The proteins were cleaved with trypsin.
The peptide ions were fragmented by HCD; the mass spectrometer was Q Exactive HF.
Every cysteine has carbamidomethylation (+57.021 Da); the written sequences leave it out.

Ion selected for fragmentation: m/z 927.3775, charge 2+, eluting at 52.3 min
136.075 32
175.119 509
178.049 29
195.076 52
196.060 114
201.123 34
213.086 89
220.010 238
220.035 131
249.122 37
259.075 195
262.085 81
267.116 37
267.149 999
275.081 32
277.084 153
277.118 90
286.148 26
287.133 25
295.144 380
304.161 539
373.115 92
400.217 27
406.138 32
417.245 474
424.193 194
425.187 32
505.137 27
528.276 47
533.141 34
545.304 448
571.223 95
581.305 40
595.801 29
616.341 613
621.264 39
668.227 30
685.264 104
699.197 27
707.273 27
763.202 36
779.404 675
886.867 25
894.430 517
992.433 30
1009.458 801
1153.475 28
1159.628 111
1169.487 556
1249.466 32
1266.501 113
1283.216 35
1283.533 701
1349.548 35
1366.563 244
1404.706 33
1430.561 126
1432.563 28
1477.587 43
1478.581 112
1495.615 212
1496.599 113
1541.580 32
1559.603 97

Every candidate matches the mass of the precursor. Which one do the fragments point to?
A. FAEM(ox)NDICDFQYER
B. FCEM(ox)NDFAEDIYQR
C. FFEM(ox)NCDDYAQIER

C (FFEM(ox)NCDDYAQIER). The number of matched b and y ions is 2 for A, 2 for B and 15 for C.

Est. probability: 0.99
Ion assignments: 267.149 -> a2; 1009.458 -> y8; 1283.533 -> y10; 779.404 -> y6; 616.341 -> y5; 1169.487 -> y9; 304.161 -> y2; 894.430 -> y7; 175.119 -> y1; 417.245 -> y3; 545.304 -> y4; 295.144 -> b2; 1366.563 -> y11-CH4SO; 1495.615 -> y12-CH4SO; 259.075 -> internal-EM(ox)-H2O; 277.084 -> internal-EM(ox); 1430.561 -> y11; 1266.501 -> y10-NH3; 685.264 -> b5; 1559.603 -> y12; 571.223 -> b4; 277.118 -> internal-FE; 262.085 -> internal-M(ox)N; 528.276 -> y4-NH3; 621.264 -> b5-CH4SO; 249.122 -> internal-FE-CO; 275.081 -> internal-NC; 136.075 -> immonium Y; 992.433 -> y8-NH3; 707.273 -> y11-NH3²⁺; 505.137 -> internal-NCDD; 400.217 -> y3-NH3; 286.148 -> y2-H2O; 287.133 -> y2-NH3